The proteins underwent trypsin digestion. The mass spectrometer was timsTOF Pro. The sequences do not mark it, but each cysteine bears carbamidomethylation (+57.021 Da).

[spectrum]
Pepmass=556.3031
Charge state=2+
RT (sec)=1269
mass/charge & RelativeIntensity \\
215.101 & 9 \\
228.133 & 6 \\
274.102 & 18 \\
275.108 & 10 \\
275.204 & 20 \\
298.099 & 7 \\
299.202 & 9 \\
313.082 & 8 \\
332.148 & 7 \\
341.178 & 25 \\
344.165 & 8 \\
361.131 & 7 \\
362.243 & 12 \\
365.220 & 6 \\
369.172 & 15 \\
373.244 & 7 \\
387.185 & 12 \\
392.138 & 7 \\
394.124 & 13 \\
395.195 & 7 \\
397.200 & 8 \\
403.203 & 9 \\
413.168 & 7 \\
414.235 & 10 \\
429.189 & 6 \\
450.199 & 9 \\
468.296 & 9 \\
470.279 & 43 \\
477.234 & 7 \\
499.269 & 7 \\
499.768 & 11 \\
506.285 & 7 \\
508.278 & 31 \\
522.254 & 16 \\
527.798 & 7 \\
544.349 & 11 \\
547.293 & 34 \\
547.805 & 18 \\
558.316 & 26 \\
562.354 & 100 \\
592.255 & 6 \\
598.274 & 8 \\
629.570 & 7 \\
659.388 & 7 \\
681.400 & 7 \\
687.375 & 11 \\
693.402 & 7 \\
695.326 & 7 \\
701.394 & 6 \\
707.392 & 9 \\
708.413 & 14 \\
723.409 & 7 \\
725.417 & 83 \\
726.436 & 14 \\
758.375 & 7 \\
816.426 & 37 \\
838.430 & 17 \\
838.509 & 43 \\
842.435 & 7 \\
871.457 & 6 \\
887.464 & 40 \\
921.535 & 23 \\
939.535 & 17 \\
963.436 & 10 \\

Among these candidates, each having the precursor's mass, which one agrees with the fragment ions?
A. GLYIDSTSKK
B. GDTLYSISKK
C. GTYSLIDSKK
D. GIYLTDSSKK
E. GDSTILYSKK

Option B. Count the b and y ions that match: 3 for A, 10 for B, 4 for C, 3 for D and 6 for E.

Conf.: 0.99
Matched peaks:
* 275.204 = y2 +KK
* 362.243 = y3 +S
* 562.354 = y5 +SI
* 725.417 = y6 +Y
* 838.509 = y7 +L
* 939.535 = y8 +T
* 470.279 = y8^2+
* 527.798 = y9^2+ +D
* 274.102 = b3 +GDT
* 387.185 = b4 +L
* 544.349 = y5-H2O
* 921.535 = y8-H2O
* 369.172 = b4-H2O
* 547.293 = p-H2O^2+